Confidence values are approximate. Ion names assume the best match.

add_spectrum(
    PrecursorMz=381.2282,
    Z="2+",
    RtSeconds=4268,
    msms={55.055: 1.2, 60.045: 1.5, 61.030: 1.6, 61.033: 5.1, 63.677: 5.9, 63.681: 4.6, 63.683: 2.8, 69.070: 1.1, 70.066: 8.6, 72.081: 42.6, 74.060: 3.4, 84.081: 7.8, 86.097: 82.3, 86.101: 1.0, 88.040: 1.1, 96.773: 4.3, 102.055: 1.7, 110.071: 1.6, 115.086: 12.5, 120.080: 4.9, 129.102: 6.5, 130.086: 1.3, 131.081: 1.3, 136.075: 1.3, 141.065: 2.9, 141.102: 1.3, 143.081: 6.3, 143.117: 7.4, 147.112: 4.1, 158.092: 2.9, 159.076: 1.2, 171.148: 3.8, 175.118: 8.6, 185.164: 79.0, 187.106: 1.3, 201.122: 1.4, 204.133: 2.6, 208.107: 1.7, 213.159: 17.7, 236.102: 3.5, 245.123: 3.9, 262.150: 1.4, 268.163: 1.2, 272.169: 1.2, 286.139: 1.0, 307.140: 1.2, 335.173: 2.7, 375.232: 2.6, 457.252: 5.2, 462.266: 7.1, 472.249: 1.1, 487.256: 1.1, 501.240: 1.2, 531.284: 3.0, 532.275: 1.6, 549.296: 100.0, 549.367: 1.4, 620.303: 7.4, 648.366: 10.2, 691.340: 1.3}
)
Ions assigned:
ion	m/z
y1 +R	175.12
y2 +S	262.15
y3 +L	375.23
y4 +S	462.27
y5 +S	549.30
y6 +V	648.37
b2 +LV	213.16
y1-NH3	158.09
y2-NH3	245.12
y5-H2O	531.28
y5-NH3	532.28
a2	185.16
internal-VS	187.11
internal-SL	201.12
imm S	60.05
imm V	72.08
imm L/I	86.10
Top candidate: LVSSLSR
Confidence: 0.99
Close rivals: none close
Modified residues: none
Molecular formula: C32H60N10O11
Precursor mass error: -3.2 ppm
Share of listed intensity explained: 72%
Backbone bonds with an ion: 6 of 6
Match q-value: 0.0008
Neutral mass: 760.442 Da

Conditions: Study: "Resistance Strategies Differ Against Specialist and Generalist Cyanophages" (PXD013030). Digested with trypsin. Note that the data were acquired on Q Exactive with HCD fragmentation.